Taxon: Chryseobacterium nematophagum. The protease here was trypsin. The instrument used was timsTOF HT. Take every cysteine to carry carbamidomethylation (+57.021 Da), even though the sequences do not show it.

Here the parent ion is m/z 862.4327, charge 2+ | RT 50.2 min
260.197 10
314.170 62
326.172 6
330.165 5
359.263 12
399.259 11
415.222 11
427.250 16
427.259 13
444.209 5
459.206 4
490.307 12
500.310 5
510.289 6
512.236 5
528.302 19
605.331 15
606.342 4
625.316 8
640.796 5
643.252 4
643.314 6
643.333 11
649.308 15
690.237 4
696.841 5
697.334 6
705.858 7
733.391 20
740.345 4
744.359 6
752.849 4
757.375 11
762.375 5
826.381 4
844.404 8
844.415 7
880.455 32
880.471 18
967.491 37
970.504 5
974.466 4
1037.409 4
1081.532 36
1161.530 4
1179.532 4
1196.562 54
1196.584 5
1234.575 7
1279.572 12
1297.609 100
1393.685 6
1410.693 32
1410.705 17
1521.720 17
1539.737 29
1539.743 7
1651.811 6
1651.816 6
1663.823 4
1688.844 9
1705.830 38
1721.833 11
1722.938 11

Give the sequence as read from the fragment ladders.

The precursor is at m/z 862.4327, its charge is 2+, and its neutral mass is 1722.851 Da.

Starting from water plus a proton (19.018), the y series reads from the C-terminus:
y2 260.197: +241.179 = a mass that would fit K + L/I
y3 359.263: +99.066 = V
y4 490.307: +131.044 = M
y5 605.331: +115.024 = D
y6 733.391: +128.060 = Q
y7 880.455: +147.064 = F
y8 967.491: +87.036 = S
y9 1081.532: +114.041 = N
y10 1196.562: +115.030 = D
y11 1297.609: +101.047 = T
y12 1410.693: +113.084 = L/I
y13 1539.737: +129.044 = E
Subtracting the last y ion from MH+: 184.12 = a mass that would fit A + L/I

b series, reading in from the N-terminus, initial value a proton (1.007):
b 314.170: +313.163 = an unassigned stretch
b 427.259: +113.089 = L/I
b 528.302: +101.043 = T
b 643.333: +115.031 = D
b 757.375: +114.042 = N
b 844.404: +87.029 = S

These steps get as far as <gap 184.12>ELTDNSFQDMV<gap 241.179>, leaving the gaps open. Read L as L or I.

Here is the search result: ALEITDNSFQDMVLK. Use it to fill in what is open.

Gap 184.12 -> AL (184.121)
Gap 241.179 -> LK (241.179)
Calculated mass 1722.850 Da; observed 1722.851 Da.

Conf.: very strong
Fragment annotation:
260.197 y2
314.170 b3
330.165 internal ITD
359.263 y3
399.259 a4
427.259 b4
444.209 internal ITDN
459.206 internal EITD
490.307 y4
500.310 a5
510.289 b5-H2O
528.302 b5
605.331 y5
625.316 b6-H2O
640.796 y11-NH3++
643.333 b6
649.308 y11++
696.841 y12-H2O++
697.334 y12-NH3++
705.858 y12++
733.391 y6
740.345 b7-NH3
757.375 b7
844.404 b8
880.455 y7
967.491 y8
1081.532 y9
1179.532 y10-NH3
1196.562 y10
1297.609 y11
1410.693 y12
1521.720 y13-H2O
1539.737 y13